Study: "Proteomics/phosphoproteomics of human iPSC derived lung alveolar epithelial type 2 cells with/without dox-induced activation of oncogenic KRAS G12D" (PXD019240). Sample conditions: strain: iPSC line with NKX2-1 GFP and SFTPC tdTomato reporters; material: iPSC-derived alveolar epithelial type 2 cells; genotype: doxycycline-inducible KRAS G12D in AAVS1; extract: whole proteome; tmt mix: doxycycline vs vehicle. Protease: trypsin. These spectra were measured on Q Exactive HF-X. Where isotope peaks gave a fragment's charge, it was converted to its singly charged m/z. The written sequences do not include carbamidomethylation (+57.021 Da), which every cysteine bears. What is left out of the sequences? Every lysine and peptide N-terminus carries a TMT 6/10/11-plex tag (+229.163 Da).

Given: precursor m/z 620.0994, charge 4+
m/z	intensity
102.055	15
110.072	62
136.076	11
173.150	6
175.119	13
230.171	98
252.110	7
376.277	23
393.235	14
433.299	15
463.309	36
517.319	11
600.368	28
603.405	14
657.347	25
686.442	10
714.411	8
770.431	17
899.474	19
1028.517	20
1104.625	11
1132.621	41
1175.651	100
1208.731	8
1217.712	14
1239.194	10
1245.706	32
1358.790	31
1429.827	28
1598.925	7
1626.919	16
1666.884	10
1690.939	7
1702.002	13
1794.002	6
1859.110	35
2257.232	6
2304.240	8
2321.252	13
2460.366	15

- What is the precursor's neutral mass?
  First m/z − 1.00728, then × 4: 2476.368 Da.

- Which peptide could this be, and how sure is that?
  YYTLEEIQKHNHSK (99%)

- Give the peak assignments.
  102.06 imm. E | 110.07 imm. H | 136.08 imm. Y | 230.17 tag ion | 376.28 y1 | 393.24 b1 | 463.31 y2 | 600.37 y3 | 657.35 b3 | 714.41 y4 | 770.43 b4 | 899.47 b5 | 1028.52 b6 | 1208.73 y6 | 1239.19 precursor^2 | 1598.93 a9 | 1626.92 b9 | 1690.94 y10-17

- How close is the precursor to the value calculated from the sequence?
  Theoretical m/z 620.0993; mass error +0.1 ppm.